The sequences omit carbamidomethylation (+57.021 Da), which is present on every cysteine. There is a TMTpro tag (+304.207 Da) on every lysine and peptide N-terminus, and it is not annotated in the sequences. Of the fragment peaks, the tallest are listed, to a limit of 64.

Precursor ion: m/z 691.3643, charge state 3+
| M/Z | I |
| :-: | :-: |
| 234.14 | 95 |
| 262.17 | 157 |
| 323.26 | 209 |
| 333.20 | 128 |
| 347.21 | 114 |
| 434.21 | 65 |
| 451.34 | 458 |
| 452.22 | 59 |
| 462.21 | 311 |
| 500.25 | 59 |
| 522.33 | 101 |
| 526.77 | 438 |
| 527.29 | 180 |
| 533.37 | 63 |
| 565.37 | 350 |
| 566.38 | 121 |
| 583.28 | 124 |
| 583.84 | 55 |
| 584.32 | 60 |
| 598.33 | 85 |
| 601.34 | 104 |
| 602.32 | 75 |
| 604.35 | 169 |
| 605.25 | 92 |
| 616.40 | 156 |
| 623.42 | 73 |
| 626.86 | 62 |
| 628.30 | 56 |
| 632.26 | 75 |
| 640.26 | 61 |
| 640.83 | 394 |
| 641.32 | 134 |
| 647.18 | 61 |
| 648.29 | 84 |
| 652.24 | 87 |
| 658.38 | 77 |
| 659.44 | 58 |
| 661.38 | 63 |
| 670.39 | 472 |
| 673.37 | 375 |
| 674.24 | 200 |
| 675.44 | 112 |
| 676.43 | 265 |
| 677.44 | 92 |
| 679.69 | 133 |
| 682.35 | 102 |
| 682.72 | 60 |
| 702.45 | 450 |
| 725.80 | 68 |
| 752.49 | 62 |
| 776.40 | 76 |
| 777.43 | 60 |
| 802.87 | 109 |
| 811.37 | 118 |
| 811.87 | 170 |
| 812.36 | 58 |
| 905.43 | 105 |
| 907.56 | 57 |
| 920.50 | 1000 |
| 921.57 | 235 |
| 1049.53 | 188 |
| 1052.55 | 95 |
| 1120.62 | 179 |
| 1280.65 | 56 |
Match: EVDEQM(+15.99)LN(+0.98)VQNK [0.95]
Chemical formula: C75[13C]14H148N18[15N]4O31S
Calculated monoisotopic mass: 2071.0753 Da
Backbone bonds with an ion: 9 of 11
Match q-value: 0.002
Precursor neutral mass: 2071.071 Da
Ions assigned: 451.34 y1; 565.37 y2; 347.21 y3 2+; 907.56 y5; 434.21 b1; 533.37 b2; 905.43 b5; 1052.55 b6; 526.77 b6 2+; 583.28 b7 2+; 1280.65 b8; 640.83 b8 2+; 676.43 y3-NH3; 648.29 b3 or y8 2+; 452.22 y1 isotope; 566.38 y2 isotope; 677.44 y3-NH3 isotope

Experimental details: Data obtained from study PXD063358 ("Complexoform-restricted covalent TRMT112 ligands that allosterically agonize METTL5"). Sample species: Homo sapiens. Chemical proteomic (activity-based protein profiling) study of bicyclopyrrolidine acrylamide stereoprobes to find proteins they engage stereoselectively in human cancer cells, leading to a TRMT112 ligand that acts only in the METTL5 complex. These runs are fractions of one TMT multiplex from protein-directed ABPP in Ramos cells pretreated with non-alkyne competitors or DMSO and then with stereomatched alkyne probes. Conditions of this sample: strain: Ramos; material: cells; extract: streptavidin enrichment of probe-labelled proteins (protein-directed ABPP); method: TMT multiplex, MS3, Orbitrap; multiplexed conditions: DMSO or competitors FWG-1A, FWG-1B, FWG-2A, FWG-2B (50 µM, 3 h) followed by alkyne probes FWG-3A, FWG-3B, FWG-4A, FWG-4B (10 µM, 1 h); fraction: 03. Protein cleavage by trypsin. Fragmentation: CID. Fragment masses are of low resolution, good to about 0.5 m/z.